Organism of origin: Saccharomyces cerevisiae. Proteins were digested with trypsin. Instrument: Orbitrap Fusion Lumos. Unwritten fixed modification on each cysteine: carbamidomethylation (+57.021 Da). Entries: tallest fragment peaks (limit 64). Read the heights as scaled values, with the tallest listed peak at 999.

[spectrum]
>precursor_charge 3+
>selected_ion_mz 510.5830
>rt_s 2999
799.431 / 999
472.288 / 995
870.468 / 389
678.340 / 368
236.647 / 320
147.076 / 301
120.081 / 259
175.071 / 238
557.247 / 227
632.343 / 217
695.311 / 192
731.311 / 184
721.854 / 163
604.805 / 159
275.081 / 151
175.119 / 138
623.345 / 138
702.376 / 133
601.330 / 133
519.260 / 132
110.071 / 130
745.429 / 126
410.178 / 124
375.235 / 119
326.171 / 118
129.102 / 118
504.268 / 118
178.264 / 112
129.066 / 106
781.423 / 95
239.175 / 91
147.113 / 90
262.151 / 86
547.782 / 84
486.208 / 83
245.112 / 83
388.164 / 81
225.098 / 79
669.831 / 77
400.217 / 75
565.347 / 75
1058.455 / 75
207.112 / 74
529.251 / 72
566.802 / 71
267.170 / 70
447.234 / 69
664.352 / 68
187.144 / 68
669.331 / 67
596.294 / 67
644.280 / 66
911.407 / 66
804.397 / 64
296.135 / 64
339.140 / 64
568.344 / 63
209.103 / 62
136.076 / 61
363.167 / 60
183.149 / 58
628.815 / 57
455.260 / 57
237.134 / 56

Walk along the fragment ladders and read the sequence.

Neutral precursor mass: 1528.727 Da, from m/z 510.5830 at charge 3+.

y series, C-terminal residue first, counted from water plus a proton (19.018):
y1 175.119: +156.101 = R
y2 262.151: +87.032 = S
y3 375.235: +113.084 = L/I
y4 472.288: +97.053 = P
y5 601.330: +129.042 = E
y6 702.376: +101.046 = T
y7 799.431: +97.055 = P
y8 870.468: +71.037 = A
Delta mass, final y ion to intact peptide (MH+): 659.27 = an unassigned stretch

The b series is read from the N-terminus and starts from a proton (1.007):
b2 175.071: +174.064 = tentatively S + S
b? 731.311: +556.240 = an unassigned stretch
b? 1058.455: +327.144 = an unassigned stretch

b 175.071 plus y 870.468 differs from the neutral mass plus two protons by 485.20 = an unassigned stretch

That gives [174.064 Da][485.20 Da]APTEPLSR; these steps do not settle the rest. Mass does not tell L from I, so L stands for either.

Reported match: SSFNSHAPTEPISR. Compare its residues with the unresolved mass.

The gap of 174.064 is SS, calculated 174.064.
The gap of 485.20 is FNSH, calculated 485.202.
The peptide's calculated mass is 1528.727 Da.

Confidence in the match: 0.99
Assigned peaks:
* 110.071 = immonium H
* 120.081 = immonium F
* 147.076 = a2
* 175.071 = b2
* 175.119 = y1
* 209.103 = internal HA
* 225.098 = internal SH
* 236.647 = y4^2
* 262.151 = y2
* 296.135 = internal SHA
* 339.140 = internal NSH
* 375.235 = y3
* 400.217 = y7^2
* 410.178 = internal NSHA
* 455.260 = y4-NH3
* 472.288 = y4
* 486.208 = internal FNSH
* 504.268 = y9^2
* 547.782 = y10^2
* 596.294 = y11-NH3^2
* 601.330 = y5
* 604.805 = y11^2
* 669.331 = y12-H2O^2
* 669.831 = y12-NH3^2
* 678.340 = y12^2
* 702.376 = y6
* 721.854 = y13^2
* 731.311 = b7
* 781.423 = y7-H2O
* 799.431 = y7
* 870.468 = y8
* 911.407 = b9-H2O
* 1058.455 = b10